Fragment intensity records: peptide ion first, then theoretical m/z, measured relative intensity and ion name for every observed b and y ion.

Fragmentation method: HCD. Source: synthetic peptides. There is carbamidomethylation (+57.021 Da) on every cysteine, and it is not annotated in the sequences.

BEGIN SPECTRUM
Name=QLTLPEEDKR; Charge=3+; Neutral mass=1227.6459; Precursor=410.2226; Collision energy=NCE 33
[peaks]
(152.111 3) (y2^2)
(175.119 21) (y1)
(209.624 3) (y3^2)
(242.150 2) (b2)
(303.214 71) (y2)
(338.667 2) (y5^2)
(343.198 1) (b3)
(387.193 100) (y6^2)
(418.241 10) (y3)
(443.735 5) (y7^2)
(494.259 1) (y8^2)
(547.283 27) (y4)
(676.326 33) (y5)
(773.379 37) (y6)
END SPECTRUM

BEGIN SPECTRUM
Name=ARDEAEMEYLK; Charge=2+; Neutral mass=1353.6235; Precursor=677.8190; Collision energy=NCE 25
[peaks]
(147.113 61) (y1)
(228.146 4) (b2)
(260.197 41) (y2)
(343.172 9) (b3)
(423.260 38) (y3)
(466.693 17) (b8^2)
(472.215 8) (b4)
(543.252 5) (b5)
(548.224 15) (b9^2)
(552.303 7) (y4)
(604.766 4) (b10^2)
(672.295 24) (b6)
(683.343 13) (y5)
(803.335 15) (b7)
(883.423 11) (y7)
(932.378 100) (b8)
(1012.466 4) (y8)
(1095.441 90) (b9)
(1127.493 12) (y9)
(1208.525 72) (b10)
END SPECTRUM

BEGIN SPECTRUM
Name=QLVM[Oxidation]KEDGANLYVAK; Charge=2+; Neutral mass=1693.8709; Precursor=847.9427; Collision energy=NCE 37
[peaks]
(147.113 54) (y1)
(218.150 100) (y2)
(242.150 62) (b2)
(317.218 51) (y3)
(341.218 37) (b3)
(480.282 33) (y4)
(488.254 7) (b4)
(551.763 8) (b10^2)
(593.366 10) (y5)
(604.320 10) (y11^2)
(608.306 4) (b11^2)
(707.409 10) (y6)
(727.371 3) (y13^2)
(778.446 6) (y7)
(835.467 21) (y8)
(860.418 4) (b7)
(950.494 18) (y9)
(988.477 5) (b9)
(1079.537 17) (y10)
(1102.520 6) (b10)
(1207.632 13) (y11)
(1354.667 3) (y12)
END SPECTRUM

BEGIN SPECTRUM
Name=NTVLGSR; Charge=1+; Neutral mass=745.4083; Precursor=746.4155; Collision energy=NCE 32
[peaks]
(175.119 77) (y1)
(216.098 56) (b2)
(262.151 15) (y2)
(315.166 100) (b3)
(319.172 19) (y3)
(428.250 34) (b4)
END SPECTRUM

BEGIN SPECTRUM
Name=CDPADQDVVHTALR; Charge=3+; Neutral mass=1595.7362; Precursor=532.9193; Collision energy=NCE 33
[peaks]
(175.119 16) (y1)
(276.065 53) (b2)
(288.203 4) (y2)
(299.177 18) (y5^2)
(348.711 5) (y6^2)
(359.240 9) (y3)
(373.118 4) (b3)
(398.245 7) (y7^2)
(444.155 2) (b4)
(455.759 4) (y8^2)
(460.288 32) (y4)
(519.788 11) (y9^2)
(559.182 2) (b5)
(577.302 31) (y10^2)
(597.347 51) (y5)
(612.820 35) (y11^2)
(661.347 100) (y12^2)
(696.415 37) (y6)
(718.860 3) (y13^2)
(795.484 15) (y7)
(802.267 3) (b7)
(910.510 17) (y8)
(1038.569 7) (y9)
(1153.596 11) (y10)
(1224.633 6) (y11)
END SPECTRUM

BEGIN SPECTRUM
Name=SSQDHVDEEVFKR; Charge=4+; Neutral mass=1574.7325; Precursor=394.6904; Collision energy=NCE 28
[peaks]
(175.071 15) (b2)
(175.119 15) (y1)
(225.645 13) (y3^2)
(275.179 21) (y4^2)
(303.214 19) (y2)
(339.700 11) (y5^2)
(386.868 15) (y9^3)
(404.222 14) (y6^2)
(418.157 4) (b4)
(425.211 19) (y10^3)
(450.282 74) (y3)
(461.735 25) (y7^2)
(467.897 14) (y11^3)
(496.907 100) (y12^3)
(511.269 19) (y8^2)
(549.351 27) (y4)
(555.216 1) (b5)
(579.799 20) (y9^2)
(637.312 26) (y10^2)
(678.393 9) (y5)
(807.436 4) (y6)
(1021.531 4) (y8)
END SPECTRUM

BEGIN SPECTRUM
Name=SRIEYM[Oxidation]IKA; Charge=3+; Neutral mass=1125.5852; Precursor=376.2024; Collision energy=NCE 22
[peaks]
(218.150 25) (y2)
(239.638 11) (y4^2)
(243.637 12) (b4^2)
(244.140 34) (b2)
(321.170 28) (y5^2)
(325.169 5) (b5^2)
(331.234 60) (y3)
(357.224 33) (b3)
(398.687 14) (b6^2)
(478.269 82) (y4)
(486.267 100) (b4)
(520.284 4) (y8^2)
(641.333 33) (y5)
(649.330 49) (b5)
(770.375 5) (y6)
(796.366 7) (b6)
(909.450 6) (b7)
END SPECTRUM

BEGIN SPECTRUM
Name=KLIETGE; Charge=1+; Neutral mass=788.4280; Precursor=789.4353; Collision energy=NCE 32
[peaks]
(148.060 17) (y1)
(205.082 31) (y2)
(242.186 29) (b2)
(306.130 85) (y3)
(355.270 100) (b3)
(435.172 13) (y4)
(484.313 59) (b4)
(548.256 26) (y5)
(585.361 50) (b5)
(642.382 21) (b6)
(661.340 11) (y6)
END SPECTRUM

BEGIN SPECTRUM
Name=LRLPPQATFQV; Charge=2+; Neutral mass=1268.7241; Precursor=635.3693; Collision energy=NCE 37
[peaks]
(118.086 14) (y1)
(246.145 29) (y2)
(270.192 68) (b2)
(289.195 23) (b5^2)
(353.224 55) (b6^2)
(383.277 77) (b3)
(388.742 31) (b7^2)
(393.213 5) (y3)
(439.266 12) (b8^2)
(480.329 26) (b4)
(577.382 6) (b5)
(705.441 100) (b6)
(776.478 72) (b7)
(877.525 79) (b8)
(887.462 8) (y8)
(1024.594 37) (b9)
(1152.652 10) (b10)
END SPECTRUM

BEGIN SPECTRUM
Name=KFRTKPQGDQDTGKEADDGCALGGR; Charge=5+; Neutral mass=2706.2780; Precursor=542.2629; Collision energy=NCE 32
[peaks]
(175.119 16) (y1)
(201.627 8) (y4^2)
(232.140 7) (y2)
(237.145 2) (y5^2)
(289.162 100) (y3)
(317.160 5) (y6^2)
(402.246 76) (y4)
(434.558 3) (b11^3)
(443.767 3) (b7^2)
(468.241 3) (b12^3)
(473.283 53) (y5)
(529.791 14) (b9^2)
(572.960 4) (b15^3)
(593.820 8) (b10^2)
(596.639 12) (b16^3)
(633.314 6) (y6)
(634.982 24) (b17^3)
(651.333 25) (b11^2)
(661.414 4) (b5)
(673.324 19) (b18^3)
(690.335 4) (y7)
(692.331 26) (b19^3)
(701.857 7) (b12^2)
(730.368 20) (b13^2)
(745.675 5) (b20^3)
(769.354 5) (b21^3)
(794.416 6) (b14^2)
(858.937 3) (b15^2)
(894.455 6) (b16^2)
(951.969 5) (b17^2)
END SPECTRUM

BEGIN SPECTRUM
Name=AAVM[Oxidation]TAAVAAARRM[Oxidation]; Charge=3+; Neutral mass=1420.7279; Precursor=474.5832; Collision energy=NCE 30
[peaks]
(143.081 20) (b2)
(242.150 11) (b3)
(389.185 3) (b4)
(395.721 2) (y7^2)
(431.240 6) (y8^2)
(466.758 17) (y9^2)
(517.282 69) (y10^2)
(550.798 1) (b12^2)
(590.800 100) (y11^2)
(640.334 38) (y12^2)
(675.853 6) (y13^2)
END SPECTRUM

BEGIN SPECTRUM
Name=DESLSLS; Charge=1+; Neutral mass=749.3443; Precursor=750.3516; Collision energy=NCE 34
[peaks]
(106.050 3) (y1)
(219.134 10) (y2)
(245.077 93) (b2)
(306.166 5) (y3)
(332.109 100) (b3)
(419.250 2) (y4)
(445.193 12) (b4)
(532.225 15) (b5)
END SPECTRUM